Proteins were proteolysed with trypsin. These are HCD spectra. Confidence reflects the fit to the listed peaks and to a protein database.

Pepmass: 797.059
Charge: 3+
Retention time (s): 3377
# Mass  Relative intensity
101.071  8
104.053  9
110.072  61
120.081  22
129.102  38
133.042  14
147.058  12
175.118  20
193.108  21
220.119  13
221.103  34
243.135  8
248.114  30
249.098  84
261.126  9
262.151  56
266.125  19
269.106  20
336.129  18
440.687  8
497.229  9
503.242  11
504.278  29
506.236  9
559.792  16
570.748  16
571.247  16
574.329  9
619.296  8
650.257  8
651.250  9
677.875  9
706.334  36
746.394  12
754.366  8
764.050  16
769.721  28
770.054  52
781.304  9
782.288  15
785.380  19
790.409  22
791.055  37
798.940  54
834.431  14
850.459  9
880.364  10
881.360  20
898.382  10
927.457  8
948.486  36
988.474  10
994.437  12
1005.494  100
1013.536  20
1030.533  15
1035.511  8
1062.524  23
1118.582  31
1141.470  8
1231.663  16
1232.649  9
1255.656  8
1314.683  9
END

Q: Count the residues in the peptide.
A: Its length is 21 residues.

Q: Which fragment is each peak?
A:
* 175.12 = y1 +R
* 262.15 = y2 +S
* 504.28 = y4 +LE
* 619.30 = y5 +D
* 706.33 = y6 +S
* 834.43 = y7 +K
* 1005.49 = y9 +GN
* 1118.58 = y10 +I
* 559.79 = y10++
* 1231.66 = y11 +L
* 746.39 = y13++ +IM(+15.99)
* 1062.52 = y19++
* 754.37 = y20+++ +H
* 266.13 = b2 +QH
* 898.38 = b8
* 506.24 = b9++ +I
* 988.47 = y9-NH3
* 248.11 = b2-H2O
* 249.10 = b2-NH3
* 336.13 = b3-NH3
* 269.11 = b5-NH3++
* 650.26 = b6-H2O
* 651.25 = b6-NH3
* 781.30 = b7-H2O
* 782.29 = b7-NH3
* 880.36 = b8-H2O
* 881.36 = b8-NH3
* 440.69 = b8-H2O++
* 994.44 = b9-NH3
* 497.23 = b9-H2O++
* 1141.47 = b10-NH3
* 570.75 = b10-H2O++
* 571.25 = b10-NH3++
* 101.07 = a1
* 791.06 = prec-H2O+++
* 243.14 = int LE
* 261.13 = int IM(+15.99)
* 104.05 = immonium M
* 110.07 = immonium H

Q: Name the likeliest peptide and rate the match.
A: QHSNSNMVIM(+15.99)LIGNKSDLESR [99%]